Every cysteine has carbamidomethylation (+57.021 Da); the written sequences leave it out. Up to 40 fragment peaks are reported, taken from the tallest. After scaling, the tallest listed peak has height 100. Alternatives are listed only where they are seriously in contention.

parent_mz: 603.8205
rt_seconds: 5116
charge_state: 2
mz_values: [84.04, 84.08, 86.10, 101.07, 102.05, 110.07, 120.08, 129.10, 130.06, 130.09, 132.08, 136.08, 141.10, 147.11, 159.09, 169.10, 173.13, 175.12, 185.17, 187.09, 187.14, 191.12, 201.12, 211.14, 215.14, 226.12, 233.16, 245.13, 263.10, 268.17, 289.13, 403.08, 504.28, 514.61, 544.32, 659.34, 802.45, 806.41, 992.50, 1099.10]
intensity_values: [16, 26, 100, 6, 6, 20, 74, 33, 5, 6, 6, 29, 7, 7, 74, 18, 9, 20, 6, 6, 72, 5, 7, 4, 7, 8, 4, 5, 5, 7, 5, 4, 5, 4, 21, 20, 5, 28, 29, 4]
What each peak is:
175.12	y(1) +R
544.32	y(4) +LQQ
659.34	y(5) +D
806.41	y(6) +F
992.50	y(7) +W
215.14	b(2) +TL
187.14	a(2)
263.10	FD internal
84.04	imm. Q-NH3
86.10	imm. L/I
101.07	imm. Q
120.08	imm. F
159.09	imm. W
Interpretation: TLWFDLQQR
ID confidence: high, 99%
PTMs: none | Calculated monoisotopic mass: 1205.6193 Da | Share of listed intensity explained: 65% | Cleavages seen: 5 of 8 | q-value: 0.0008 | Protein's organism: Felis catus | Measured neutral mass: 1205.626 Da

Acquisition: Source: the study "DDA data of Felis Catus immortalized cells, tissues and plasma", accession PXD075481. Derived from Felis catus. Experimental condition: material: brain tissue; health: healthy. enzyme=trypsin. Which instrument and fragmentation? Q Exactive HF and HCD.